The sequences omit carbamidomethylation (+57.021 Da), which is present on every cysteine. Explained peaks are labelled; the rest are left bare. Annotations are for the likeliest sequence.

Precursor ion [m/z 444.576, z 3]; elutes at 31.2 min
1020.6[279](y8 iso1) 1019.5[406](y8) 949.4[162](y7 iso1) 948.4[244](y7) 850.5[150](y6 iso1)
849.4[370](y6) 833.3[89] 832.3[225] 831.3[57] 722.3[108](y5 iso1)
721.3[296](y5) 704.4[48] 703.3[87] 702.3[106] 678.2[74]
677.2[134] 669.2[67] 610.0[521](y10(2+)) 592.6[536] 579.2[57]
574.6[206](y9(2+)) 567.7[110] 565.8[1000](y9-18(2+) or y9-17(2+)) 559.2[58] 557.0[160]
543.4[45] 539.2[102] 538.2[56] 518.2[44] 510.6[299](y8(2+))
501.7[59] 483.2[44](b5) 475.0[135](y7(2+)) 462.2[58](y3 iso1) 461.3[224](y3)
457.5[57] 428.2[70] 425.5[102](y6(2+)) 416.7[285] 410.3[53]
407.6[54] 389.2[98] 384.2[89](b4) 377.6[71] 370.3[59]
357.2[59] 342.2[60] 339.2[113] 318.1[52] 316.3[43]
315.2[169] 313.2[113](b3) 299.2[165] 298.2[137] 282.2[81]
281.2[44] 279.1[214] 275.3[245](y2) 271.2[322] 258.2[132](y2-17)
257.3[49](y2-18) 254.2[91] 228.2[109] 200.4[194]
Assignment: IAQAVQEMWKK
Confidence: 50%
Lower-ranked matches: LAQAVQEMWKK (prob. 50%)
Leucine and isoleucine cannot be told apart here.

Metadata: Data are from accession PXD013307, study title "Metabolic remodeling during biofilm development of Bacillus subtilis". Species of origin: Bacillus subtilis subsp. subtilis NCIB 3610 = ATCC 6051 = DSM 10. Conditions of this sample: strain: NCIB 3610; material: pellicle biofilm cells; time: 32 h. Proteins were proteolysed with trypsin. The fragmentation method was HCD. Fragments were measured at unit resolution, so match them within 0.5 m/z.